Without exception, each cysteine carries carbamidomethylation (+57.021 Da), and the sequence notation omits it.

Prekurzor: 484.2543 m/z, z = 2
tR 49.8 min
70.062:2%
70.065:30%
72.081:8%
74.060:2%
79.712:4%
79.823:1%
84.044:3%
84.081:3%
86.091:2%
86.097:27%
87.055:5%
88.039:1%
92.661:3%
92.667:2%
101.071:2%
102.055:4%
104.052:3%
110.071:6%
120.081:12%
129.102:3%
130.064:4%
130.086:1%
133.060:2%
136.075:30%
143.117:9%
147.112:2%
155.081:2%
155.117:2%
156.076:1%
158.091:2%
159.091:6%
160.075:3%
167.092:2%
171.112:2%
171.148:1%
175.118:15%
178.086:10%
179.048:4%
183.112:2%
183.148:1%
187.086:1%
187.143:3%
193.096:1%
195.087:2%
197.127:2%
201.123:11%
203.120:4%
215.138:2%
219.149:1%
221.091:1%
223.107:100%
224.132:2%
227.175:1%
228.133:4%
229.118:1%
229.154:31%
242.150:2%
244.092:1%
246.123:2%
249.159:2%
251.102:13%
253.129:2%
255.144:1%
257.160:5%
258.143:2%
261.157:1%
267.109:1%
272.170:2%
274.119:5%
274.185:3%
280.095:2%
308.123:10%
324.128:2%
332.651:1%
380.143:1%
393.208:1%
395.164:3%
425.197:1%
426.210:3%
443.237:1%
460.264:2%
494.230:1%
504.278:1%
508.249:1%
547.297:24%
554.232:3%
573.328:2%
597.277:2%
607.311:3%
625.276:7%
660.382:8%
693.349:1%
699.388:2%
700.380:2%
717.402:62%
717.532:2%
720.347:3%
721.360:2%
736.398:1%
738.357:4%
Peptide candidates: {"SYGISWVR": "99%"}
PTMs: none
Formula: C45H66N12O12
Theoretical neutral mass: 966.4923 Da
Intensity explained: 60%
Cleavages seen: 6 of 7
Organism: Homo sapiens
Neutral mass: 966.494 Da
Peptide ends: one end was not made by the enzyme
Order not shown by the fragments: S1-Y2
Annotated peaks: 72.08: imm V | 86.10: imm L/I | 136.08: imm Y | 143.12: int. GI-CO | 158.09: y1-NH3+ | 159.09: imm W | 171.11: int. GI | 175.12: y1+ | 183.11: int. IS-H2O | 193.10: int. YG-CO | 201.12: int. IS | 221.09: int. YG | 223.11: a2+ | 246.12: int. SW-CO | 251.10: b2+ | 257.16: y2-NH3+ | 258.14: int. GIS | 274.12: int. SW | 274.19: y2+ | 308.12: b3+ | 443.24: y3-NH3+ | 460.26: y3+ | 547.30: y4+ | 660.38: y5+ | 699.39: y6-H2O+ | 700.38: y6-NH3+ | 717.40: y6+

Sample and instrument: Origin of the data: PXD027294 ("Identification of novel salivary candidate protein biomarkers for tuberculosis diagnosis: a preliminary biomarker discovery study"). The sample was taken from Homo sapiens. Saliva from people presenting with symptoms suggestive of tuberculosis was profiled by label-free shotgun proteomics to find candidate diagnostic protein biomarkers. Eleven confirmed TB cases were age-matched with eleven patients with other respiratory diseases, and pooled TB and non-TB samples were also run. Salivary proteins methanol/chloroform precipitated, FASP trypsin digestion, C18 desalting; nanoLC C18 (60 min 6-40% acetonitrile gradient) on Q Exactive Orbitrap, top-10 data-dependent acquisition, positive mode. Recorded for this sample: material: saliva. Protein cleavage by trypsin. Setup: Q Exactive, HCD.